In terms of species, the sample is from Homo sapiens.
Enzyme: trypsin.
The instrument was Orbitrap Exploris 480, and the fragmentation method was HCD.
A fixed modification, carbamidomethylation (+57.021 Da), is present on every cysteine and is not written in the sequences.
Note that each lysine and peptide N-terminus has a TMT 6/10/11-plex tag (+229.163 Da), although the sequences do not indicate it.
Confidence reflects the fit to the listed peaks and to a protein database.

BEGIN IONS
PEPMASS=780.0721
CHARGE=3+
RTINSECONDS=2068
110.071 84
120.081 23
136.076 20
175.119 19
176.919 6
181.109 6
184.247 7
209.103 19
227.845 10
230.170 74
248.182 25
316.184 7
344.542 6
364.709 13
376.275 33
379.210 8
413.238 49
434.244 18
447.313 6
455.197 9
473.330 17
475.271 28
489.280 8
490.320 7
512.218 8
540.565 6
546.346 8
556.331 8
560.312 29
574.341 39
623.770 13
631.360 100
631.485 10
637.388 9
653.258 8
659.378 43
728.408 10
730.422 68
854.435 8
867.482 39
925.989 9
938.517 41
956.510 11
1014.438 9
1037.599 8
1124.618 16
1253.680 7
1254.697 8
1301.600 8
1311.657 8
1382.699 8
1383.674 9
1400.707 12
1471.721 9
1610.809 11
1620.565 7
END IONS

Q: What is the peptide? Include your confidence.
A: SASVGPPMEESVAHAVAAVGSR
Conf.: almost certain

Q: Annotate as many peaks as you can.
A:
110.071 immonium H
175.119 y1
181.109 internal-AH-CO
209.103 internal-AH
230.170 intact tag
379.210 internal-VAHA
434.244 y9++
455.197 internal-PPME
475.271 b3
489.280 y5
546.346 a4
556.331 b4-H2O
560.312 y6
574.341 b4
631.360 b5
659.378 y7
728.408 b6
730.422 y8
854.435 y17++
867.482 y9
938.517 y10
956.510 b8
1037.599 y11
1124.618 y12
1253.680 y13
1301.600 b11
1382.699 y14
1400.707 b12
1471.721 b13
1610.809 y16

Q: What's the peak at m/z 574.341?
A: The ion at m/z 574.341 is b4, corresponding to the first 4 residues (SASV), charge 1+.

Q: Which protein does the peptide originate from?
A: Multiple epidermal growth factor-like domains protein 8 (MEGF8, Q7Z7M0), residues 1831 to 1852.

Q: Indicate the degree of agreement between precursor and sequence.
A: Since the calculated m/z is 780.0723, the error works out to -0.2 ppm.